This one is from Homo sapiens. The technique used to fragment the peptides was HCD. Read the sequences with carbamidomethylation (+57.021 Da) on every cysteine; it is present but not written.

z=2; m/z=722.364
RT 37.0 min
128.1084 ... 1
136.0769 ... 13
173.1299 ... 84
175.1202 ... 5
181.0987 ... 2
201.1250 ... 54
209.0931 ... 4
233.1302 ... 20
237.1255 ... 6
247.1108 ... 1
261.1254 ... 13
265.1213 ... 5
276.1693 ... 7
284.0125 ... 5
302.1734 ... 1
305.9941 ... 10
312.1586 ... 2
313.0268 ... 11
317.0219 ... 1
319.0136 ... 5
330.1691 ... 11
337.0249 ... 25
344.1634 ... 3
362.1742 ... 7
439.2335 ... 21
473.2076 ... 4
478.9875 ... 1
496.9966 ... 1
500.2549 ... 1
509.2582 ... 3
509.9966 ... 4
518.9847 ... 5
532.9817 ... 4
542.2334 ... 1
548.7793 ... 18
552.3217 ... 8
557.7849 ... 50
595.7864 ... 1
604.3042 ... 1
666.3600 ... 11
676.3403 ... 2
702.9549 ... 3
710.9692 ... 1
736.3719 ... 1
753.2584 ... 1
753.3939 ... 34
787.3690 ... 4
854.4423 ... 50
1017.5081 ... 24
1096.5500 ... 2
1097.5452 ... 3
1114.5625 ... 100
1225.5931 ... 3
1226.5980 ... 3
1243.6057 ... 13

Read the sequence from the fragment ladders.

Precursor at m/z 722.364 and 2+, hence neutral mass 1442.713 Da.

y series read C-terminus first; origin at water plus a proton (19.018):
y1 175.1202: +156.1024 = R
y2 276.1693: +101.0491 = T
y3 439.2335: +163.0642 = Y
y4 552.3217: +113.0882 = L/I
y5 666.3600: +114.0383 = N
y6 753.3939: +87.0339 = S
y7 854.4423: +101.0484 = T
y8 1017.5081: +163.0658 = Y
y9 1114.5625: +97.0544 = P
y10 1243.6057: +129.0432 = E
Final y -> MH+: 200.12 = possibly L/I + S, or T + V (order not shown)

b series | from N-terminus | start H+ (1.007):
b2 201.1250: +200.1177 = possibly L/I + S, or T + V (order not shown)
b3 330.1691: +129.0441 = E

Result: {200.1177}EPYTSNLYTR, incomplete where a mass is shown. L is written for L/I.

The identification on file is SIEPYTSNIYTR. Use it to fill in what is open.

SI accounts for the 200.1177 gap (calc. 200.116).
Peptide mass: 1442.704 Da (calculated).

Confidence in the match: 99%
Peak identities: {"immonium Y": 136.0769, "a2": 173.1299, "y1": 175.1202, "b2": 201.1250, "int(PY-CO)": 233.1302, "int(YT-CO)": 237.1255, "int(YT-H2O)": 247.1108, "int(PY)": 261.1254, "int(YT)": 265.1213, "y2": 276.1693, "a3": 302.1734, "b3-H2O": 312.1586, "b3": 330.1691, "int(PYT-H2O)": 344.1634, "int(PYT)": 362.1742, "y3": 439.2335, "y8-H2O^2": 500.2549, "y8^2": 509.2582, "y9-H2O^2": 548.7793, "y4": 552.3217, "y9^2": 557.7849, "y5": 666.3600, "int(PYTSNI)": 676.3403, "y6-NH3": 736.3719, "y6": 753.3939, "y7": 854.4423, "y8": 1017.5081, "y9-H2O": 1096.5500, "y9-NH3": 1097.5452, "y9": 1114.5625, "y10-H2O": 1225.5931, "y10-H2O+i": 1226.5980, "y10": 1243.6057}